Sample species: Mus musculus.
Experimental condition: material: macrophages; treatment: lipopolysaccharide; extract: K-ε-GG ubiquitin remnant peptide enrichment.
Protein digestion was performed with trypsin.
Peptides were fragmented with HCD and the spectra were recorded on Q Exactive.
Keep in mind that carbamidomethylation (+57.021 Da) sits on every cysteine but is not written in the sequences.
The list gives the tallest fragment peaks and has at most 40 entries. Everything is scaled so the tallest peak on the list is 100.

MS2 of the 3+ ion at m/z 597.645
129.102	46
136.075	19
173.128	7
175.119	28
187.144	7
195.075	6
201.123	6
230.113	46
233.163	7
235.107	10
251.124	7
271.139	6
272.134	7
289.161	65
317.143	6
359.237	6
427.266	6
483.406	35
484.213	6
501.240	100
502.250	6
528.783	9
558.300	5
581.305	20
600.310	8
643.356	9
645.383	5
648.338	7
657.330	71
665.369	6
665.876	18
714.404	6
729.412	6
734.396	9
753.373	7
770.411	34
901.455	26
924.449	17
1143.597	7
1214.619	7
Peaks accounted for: y1 at 175.119, y2 at 289.161, y4 at 501.240, y4^2+ at 251.124, y5 at 600.310, y6 at 657.330, y7 at 770.411, y8 at 901.455, y9 at 1143.597, y10 at 1214.619, b2 at 230.113, b3 at 317.143, b6 at 648.338, y2-NH3 at 272.134, y4-NH3 at 484.213, b8-H2O^2+ at 502.250, internal SF at 235.107, internal IAK(gg) at 427.266
Hits:
* TQSFIAK(gg)MLGVPDNR: firm, 99%
Elemental formula: C77H127N23O24S
Monoisotopic mass: 1789.9145 Da
Share of listed intensity explained: 63%
Bond coverage: 11 of 14
Protein: Xanthine dehydrogenase/oxidase (Xdh, Q00519)
Protein positions: 775-789
Neutral mass: 1789.913 Da
Order not shown by the fragments: T1-Q2, F4-I5, P12-D13